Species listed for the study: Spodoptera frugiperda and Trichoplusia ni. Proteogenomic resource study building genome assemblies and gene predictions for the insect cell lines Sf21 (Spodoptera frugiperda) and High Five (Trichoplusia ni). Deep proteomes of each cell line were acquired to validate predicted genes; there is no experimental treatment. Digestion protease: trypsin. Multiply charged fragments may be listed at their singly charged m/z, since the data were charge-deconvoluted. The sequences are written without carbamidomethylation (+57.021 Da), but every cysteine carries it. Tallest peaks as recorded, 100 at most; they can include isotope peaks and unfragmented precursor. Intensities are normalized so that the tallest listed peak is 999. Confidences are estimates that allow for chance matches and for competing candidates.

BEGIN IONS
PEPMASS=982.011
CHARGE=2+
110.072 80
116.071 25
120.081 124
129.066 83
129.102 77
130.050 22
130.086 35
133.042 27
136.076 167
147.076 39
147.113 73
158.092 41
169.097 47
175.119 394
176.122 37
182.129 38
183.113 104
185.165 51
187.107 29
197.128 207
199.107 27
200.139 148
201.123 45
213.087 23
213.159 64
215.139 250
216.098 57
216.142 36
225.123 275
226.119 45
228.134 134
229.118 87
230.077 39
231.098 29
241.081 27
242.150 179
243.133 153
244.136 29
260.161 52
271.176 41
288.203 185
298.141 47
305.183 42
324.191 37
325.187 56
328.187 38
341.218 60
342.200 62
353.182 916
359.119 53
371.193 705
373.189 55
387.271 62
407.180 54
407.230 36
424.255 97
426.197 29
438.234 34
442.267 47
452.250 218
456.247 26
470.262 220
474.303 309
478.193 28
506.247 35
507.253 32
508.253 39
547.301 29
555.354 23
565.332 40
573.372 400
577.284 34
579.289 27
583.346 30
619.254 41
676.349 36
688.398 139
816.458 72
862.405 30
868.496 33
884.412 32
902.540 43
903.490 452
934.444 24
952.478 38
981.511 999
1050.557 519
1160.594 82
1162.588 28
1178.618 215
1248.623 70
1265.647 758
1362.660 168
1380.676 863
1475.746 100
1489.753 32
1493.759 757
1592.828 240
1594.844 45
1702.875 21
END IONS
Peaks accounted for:
353.182 → b3-18
1380.676 → y12
1265.647 → y11
1493.759 → y13
371.193 → b3
1050.557 → y9
903.490 → y8
573.372 → y5
175.119 → y1
474.303 → y4
225.123 → b2-18
215.139 → a2
1592.828 → y14
470.262 → b4
452.250 → y8(2+)
1178.618 → y10
288.203 → y2
242.150 → int LQ
1362.660 → y12-18
243.133 → b2
200.139 → int QV-28
688.398 → y6
228.134 → int QV
120.081 → Imm-F
1475.746 → y13-18
229.118 → int LD
816.458 → y7
1248.623 → y11-17
213.159 → int VL
387.271 → y3
341.218 → int LQV
216.098 → int SQ
185.165 → int VL-28
442.267 → a4
169.097 → int VS-18
201.123 → int LD-28
158.092 → y1-17
271.176 → y2-17
565.332 → b5-18
328.187 → int VLD
176.122 → y1 iso1
216.142 → a2 iso1
583.346 → b5
187.107 → int VS
244.136 → b2 iso1
478.193 → int DSQF
456.247 → int QVLD
555.354 → a5
1702.875 → y15-18
Candidate: ELQVLDSQFSQDVSVLR
Assignment confidence: near certain, 99%
Chemical formula: C85H139N23O30 | Theoretical neutral mass: 1962.0058 Da | Bond coverage: 15 of 16 | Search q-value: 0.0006 | Neutral mass: 1962.007 Da